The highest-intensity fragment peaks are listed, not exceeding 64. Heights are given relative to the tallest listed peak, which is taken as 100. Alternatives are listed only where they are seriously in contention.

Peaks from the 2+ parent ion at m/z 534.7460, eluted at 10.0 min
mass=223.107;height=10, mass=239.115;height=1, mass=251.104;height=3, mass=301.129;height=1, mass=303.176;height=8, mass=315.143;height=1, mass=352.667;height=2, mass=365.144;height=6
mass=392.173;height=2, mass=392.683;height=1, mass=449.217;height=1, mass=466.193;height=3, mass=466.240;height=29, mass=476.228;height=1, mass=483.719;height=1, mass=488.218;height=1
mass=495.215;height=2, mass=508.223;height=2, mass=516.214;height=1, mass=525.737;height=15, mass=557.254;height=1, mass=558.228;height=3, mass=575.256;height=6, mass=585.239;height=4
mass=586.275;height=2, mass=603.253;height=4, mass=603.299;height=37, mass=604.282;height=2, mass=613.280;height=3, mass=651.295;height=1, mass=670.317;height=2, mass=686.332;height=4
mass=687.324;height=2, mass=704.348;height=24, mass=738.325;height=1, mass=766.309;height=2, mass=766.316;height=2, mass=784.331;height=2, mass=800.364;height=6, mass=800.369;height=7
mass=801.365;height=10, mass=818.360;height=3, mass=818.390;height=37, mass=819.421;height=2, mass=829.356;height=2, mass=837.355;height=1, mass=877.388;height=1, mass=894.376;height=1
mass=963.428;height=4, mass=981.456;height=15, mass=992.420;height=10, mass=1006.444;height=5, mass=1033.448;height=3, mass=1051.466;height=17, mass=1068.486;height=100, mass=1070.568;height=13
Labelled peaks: a2 223.107; int(TH) 239.115; b2 251.104; int(HY) 301.129; y3 303.176; b3 365.144; y4-NH3 449.217; b4 466.193; y4 466.240; precursor-H2O++ 525.737; a5 575.256; b5-H2O 585.239; y5-NH3 586.275; b5 603.253; y5 603.299; y6-H2O 686.332; y6-NH3 687.324; y6 704.348; a6 738.325; b6 766.316; y7-NH3 801.365; y7 818.390; b7 837.355; b8 894.376; y8 981.456; precursor 1068.486
Peptide candidates:
- SYNTHYAGR, 99%
Chemical formula: C46H65N15O15; Theoretical neutral mass: 1067.4785 Da; Precursor mass error: -0.9 ppm; Matched intensity: 76%; Protein match: Tryptophan synthase beta chain (trpB, P12290); Residues whose order the peaks leave open: none

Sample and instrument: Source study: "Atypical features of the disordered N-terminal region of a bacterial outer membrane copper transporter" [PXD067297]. Sampled organism(s): Caulobacter vibrioides NA1000. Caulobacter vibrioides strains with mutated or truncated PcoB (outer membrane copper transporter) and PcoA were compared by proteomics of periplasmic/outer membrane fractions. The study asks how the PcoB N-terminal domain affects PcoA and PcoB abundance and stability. Cleavage enzyme: trypsin. The spectra were recorded on timsTOF Pro.